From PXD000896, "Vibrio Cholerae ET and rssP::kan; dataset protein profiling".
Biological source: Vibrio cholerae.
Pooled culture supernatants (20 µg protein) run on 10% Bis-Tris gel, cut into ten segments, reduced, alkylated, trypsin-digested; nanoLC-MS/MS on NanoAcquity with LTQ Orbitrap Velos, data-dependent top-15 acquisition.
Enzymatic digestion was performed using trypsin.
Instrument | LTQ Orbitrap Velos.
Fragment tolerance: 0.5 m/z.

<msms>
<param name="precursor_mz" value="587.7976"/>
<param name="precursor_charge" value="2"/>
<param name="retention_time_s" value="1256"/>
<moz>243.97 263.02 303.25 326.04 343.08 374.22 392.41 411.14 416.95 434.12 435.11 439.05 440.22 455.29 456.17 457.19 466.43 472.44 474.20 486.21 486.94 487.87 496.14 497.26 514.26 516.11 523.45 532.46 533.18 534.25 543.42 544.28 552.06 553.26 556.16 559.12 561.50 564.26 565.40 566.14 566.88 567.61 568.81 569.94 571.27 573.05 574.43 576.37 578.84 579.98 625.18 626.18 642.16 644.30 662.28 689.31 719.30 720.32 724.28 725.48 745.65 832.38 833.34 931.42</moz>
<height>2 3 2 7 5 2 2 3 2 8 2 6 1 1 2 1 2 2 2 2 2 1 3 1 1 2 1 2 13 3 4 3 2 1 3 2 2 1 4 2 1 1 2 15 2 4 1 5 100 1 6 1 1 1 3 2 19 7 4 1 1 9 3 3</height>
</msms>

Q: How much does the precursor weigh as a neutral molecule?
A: Result 1173.581 Da; calc: (m/z − 1.00728) × 2.

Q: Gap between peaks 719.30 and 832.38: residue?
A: The observed gap, 113.08, agrees with the residue mass of leucine or isoleucine (L/I), 113.08.

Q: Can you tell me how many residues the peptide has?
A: Length: 10 residues.

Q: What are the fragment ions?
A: 326.04 [b3-NH3] | 343.08 [b3] | 434.12 [y3] | 435.11 [y3 iso1] | 439.05 [b4-NH3] | 440.22 [b4-NH3 iso1] | 456.17 [b4] | 496.14 [b5-NH3] | 497.26 [b5-NH3 iso1] | 533.18 [y4] | 534.25 [y4 iso1] | 578.84 [parent-H2O(2+)] | 625.18 [b6-NH3] | 626.18 [b6-NH3 iso1] | 662.28 [y5] | 719.30 [y6] | 720.32 [y6 iso1] | 724.28 [b7-NH3] | 832.38 [y7] | 833.34 [y7 iso1] | 931.42 [y8]

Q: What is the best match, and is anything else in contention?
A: QDVLGEVMQR
Est. probability: 0.99